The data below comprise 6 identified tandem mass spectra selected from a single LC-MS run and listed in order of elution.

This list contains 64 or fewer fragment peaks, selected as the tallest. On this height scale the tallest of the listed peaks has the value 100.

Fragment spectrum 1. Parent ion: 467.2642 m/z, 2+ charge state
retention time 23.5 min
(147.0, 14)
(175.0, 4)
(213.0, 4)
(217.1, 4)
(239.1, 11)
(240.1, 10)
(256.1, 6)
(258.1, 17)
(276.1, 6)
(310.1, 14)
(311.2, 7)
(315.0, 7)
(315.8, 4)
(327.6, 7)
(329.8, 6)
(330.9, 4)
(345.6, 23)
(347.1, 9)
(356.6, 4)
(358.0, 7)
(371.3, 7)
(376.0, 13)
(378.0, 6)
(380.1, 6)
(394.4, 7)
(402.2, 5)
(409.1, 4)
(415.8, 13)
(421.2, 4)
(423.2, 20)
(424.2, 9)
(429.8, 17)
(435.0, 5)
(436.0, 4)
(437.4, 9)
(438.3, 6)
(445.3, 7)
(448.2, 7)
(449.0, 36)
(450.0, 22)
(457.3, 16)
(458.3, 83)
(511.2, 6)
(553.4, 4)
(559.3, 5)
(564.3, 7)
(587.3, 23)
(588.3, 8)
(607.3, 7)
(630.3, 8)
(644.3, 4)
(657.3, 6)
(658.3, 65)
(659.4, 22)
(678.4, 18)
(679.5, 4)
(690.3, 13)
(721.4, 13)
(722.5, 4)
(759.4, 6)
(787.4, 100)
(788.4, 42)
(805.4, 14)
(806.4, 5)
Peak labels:
| m/z | ion |
|---|---|
| 147.0 | y1 |
| 276.1 | y2 |
| 347.1 | y3 |
| 607.3 | y5 |
| 678.4 | y6 |
| 256.1 | b2 |
| 587.3 | b5 |
| 658.3 | b6 |
| 787.4 | b7 |
| 258.1 | y2-H2O |
| 239.1 | b2-NH3 |
| 310.1 | b3-NH3 |
| 559.3 | a5 |
| 630.3 | a6 |
| 759.4 | a7 |
| 458.3 | p-H2O++ |
| 588.3 | b5 13C |
| 659.4 | b6 13C |
| 679.5 | y6 13C |
| 788.4 | b7 13C |
Best candidate: VRAPYAEK [very strong]
Chemical formula: C42H68N12O12; Share of listed intensity explained: 55%; Stretches of unproven order: V1-R2, P4-Y5

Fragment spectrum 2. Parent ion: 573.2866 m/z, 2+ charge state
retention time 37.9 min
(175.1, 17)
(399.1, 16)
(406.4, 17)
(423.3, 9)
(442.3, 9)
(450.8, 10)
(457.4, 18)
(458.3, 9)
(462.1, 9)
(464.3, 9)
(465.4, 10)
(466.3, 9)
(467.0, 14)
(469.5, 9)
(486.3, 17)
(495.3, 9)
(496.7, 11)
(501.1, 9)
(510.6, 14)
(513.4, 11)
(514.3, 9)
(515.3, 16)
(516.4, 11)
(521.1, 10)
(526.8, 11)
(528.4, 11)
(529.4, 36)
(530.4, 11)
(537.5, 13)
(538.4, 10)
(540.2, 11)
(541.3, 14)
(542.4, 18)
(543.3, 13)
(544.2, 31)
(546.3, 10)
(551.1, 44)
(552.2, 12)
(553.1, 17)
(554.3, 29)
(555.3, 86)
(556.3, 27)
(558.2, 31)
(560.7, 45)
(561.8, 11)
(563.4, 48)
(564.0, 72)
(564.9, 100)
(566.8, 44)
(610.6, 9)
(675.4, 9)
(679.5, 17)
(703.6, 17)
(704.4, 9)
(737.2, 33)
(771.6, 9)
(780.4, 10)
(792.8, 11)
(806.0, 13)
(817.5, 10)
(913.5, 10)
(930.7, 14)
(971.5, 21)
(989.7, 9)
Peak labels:
| m/z | ion |
|---|---|
| 175.1 | y1 |
| 675.4 | y5 |
| 989.7 | y7 |
| 495.3 | y7++ |
| 542.4 | b4 |
| 679.5 | b5 |
| 971.5 | b7 |
| 564.0 | p-H2O++ |
Best candidate: RWQAHYER [strong]
Chemical formula: C51H72N18O13; Share of listed intensity explained: 14%; Stretches of unproven order: W2-Q3, Y6-E7

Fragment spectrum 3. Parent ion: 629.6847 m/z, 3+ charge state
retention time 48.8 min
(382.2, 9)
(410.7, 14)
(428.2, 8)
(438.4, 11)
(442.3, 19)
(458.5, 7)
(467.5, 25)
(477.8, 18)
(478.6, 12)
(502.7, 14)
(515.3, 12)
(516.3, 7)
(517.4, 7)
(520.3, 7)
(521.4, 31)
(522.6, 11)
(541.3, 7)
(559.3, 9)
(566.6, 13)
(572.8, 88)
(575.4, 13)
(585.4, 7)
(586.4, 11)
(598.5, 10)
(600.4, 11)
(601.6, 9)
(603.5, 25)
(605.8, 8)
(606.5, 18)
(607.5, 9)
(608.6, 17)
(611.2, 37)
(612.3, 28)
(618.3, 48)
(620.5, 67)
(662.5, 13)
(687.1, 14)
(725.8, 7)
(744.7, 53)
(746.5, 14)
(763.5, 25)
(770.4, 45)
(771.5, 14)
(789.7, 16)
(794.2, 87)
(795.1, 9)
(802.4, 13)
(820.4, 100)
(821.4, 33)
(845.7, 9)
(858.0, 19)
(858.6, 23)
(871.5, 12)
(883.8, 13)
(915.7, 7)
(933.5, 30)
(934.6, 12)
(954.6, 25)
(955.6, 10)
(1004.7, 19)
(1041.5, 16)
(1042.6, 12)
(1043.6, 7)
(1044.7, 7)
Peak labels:
| m/z | ion |
|---|---|
| 438.4 | y4 |
| 662.5 | y6 |
| 763.5 | y7 |
| 820.4 | y8 |
| 410.7 | y8++ |
| 933.5 | y9 |
| 467.5 | y9++ |
| 559.3 | y11++ |
| 687.1 | y14++ |
| 744.7 | y15++ |
| 794.2 | y16++ |
| 858.0 | y17++ |
| 515.3 | b5 |
| 586.4 | b6 |
| 770.4 | b8 |
| 442.3 | b9++ |
| 954.6 | b10 |
| 477.8 | b10++ |
| 789.7 | b17++ |
| 802.4 | y8-H2O |
| 771.5 | b8 13C |
| 821.4 | y8 13C |
| 934.6 | y9 13C |
| 955.6 | b10 13C |
Best candidate: ATKVDALAIAIGTSHGAYK [very strong]
Chemical formula: C84H139N23O26; Share of listed intensity explained: 48%; Stretches of unproven order: A1-T2, L7-A8, S14-H15, G16-A17, Y18-K19

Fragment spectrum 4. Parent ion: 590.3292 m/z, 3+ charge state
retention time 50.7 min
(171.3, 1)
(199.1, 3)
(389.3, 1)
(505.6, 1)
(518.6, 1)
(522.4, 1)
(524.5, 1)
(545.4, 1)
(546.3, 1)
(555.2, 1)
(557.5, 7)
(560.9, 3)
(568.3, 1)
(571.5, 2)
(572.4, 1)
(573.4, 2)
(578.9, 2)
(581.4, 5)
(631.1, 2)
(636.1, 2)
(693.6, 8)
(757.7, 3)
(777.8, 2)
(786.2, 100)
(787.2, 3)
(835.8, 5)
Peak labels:
| m/z | ion |
|---|---|
| 571.5 | y11++ |
| 636.1 | y12++ |
| 693.6 | y13++ |
| 757.7 | y14++ |
| 786.2 | y15++ |
| 835.8 | y16++ |
| 557.5 | y16+++ |
| 199.1 | b2 |
Best candidate: VVGQDEAVTAVANAIRR [strong]
Chemical formula: C74H129N25O25; Share of listed intensity explained: 81%; Stretches of unproven order: A7-R17

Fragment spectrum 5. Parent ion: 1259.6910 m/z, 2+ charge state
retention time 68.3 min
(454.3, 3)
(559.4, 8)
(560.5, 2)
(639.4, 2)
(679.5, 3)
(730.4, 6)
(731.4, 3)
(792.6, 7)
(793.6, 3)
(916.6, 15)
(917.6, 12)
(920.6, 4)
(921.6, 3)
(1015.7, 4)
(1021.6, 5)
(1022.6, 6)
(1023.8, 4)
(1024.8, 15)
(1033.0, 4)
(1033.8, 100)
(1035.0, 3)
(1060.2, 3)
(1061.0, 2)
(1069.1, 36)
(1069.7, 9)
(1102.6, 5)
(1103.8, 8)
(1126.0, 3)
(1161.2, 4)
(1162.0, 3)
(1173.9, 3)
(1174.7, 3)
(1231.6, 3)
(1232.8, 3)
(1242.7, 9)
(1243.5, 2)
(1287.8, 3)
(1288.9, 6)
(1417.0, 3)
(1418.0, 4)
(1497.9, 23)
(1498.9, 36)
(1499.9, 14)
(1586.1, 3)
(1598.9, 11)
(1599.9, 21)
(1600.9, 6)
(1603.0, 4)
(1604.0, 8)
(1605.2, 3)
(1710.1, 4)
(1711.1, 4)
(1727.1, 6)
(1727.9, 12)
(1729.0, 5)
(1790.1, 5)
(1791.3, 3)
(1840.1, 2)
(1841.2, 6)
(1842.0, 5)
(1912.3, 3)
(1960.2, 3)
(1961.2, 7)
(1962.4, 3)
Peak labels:
| m/z | ion |
|---|---|
| 559.4 | y5 |
| 730.4 | y7 |
| 916.6 | y8 |
| 1015.7 | y9 |
| 1102.6 | y10 |
| 1287.8 | y12 |
| 1497.9 | y14 |
| 1598.9 | y15 |
| 1727.1 | y16 |
| 1840.1 | y17 |
| 454.3 | b5 |
| 679.5 | b8 |
| 792.6 | b9 |
| 920.6 | b10 |
| 1021.6 | b11 |
| 1417.0 | b15 |
| 1603.0 | b17 |
| 1960.2 | b20 |
| 1586.1 | b17-NH3 |
| 560.5 | y5 13C |
| 731.4 | y7 13C |
| 793.6 | b9 13C |
| 921.6 | b10 13C |
Best candidate: VVAIAPGAIQTPINASVWGNPDSLK [very strong]
Chemical formula: C114H184N30O34; Share of listed intensity explained: 25%; Stretches of unproven order: V1-A5, P6-A8, P12-I13, N14-A15, G19-N20, P21-K25

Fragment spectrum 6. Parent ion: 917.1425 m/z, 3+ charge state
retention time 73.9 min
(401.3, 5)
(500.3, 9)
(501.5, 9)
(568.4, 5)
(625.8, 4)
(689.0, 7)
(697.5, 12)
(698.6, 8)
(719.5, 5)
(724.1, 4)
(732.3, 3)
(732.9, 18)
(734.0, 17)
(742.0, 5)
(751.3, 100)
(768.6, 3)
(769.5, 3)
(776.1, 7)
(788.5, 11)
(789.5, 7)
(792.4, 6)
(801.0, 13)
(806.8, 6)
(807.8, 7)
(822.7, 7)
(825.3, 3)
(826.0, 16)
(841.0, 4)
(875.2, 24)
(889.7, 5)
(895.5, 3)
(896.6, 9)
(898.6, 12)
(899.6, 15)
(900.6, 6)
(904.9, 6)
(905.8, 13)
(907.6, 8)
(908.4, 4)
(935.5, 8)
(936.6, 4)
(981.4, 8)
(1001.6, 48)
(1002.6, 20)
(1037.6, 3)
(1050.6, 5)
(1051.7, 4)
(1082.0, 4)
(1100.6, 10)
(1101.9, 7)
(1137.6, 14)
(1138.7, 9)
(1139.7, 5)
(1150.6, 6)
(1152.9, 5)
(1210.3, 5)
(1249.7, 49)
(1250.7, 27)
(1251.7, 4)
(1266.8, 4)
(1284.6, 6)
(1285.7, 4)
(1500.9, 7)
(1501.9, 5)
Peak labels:
| m/z | ion |
|---|---|
| 1001.6 | y9 |
| 1100.6 | y10 |
| 1500.9 | y14 |
| 751.3 | y14++ |
| 1037.6 | b11 |
| 1150.6 | b12 |
| 1249.7 | b13 |
| 776.1 | b16++ |
| 875.2 | b18++ |
| 1002.6 | y9 13C |
| 1250.7 | b13 13C |
| 1501.9 | y14 13C |
Best candidate: ASAAHGGELGWIVPGM(ox)VVPPFAEAIEK [strong]
Chemical formula: C126H193N31O36S; Share of listed intensity explained: 45%; Stretches of unproven order: A1-W11, P14-M16, P19-K27

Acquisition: The sample was taken from Acidithiobacillus caldus. Protease: trypsin. Which instrument and fragmentation? LTQ Orbitrap Elite and CID. Fragments were measured at unit resolution, so match them within 0.5 m/z.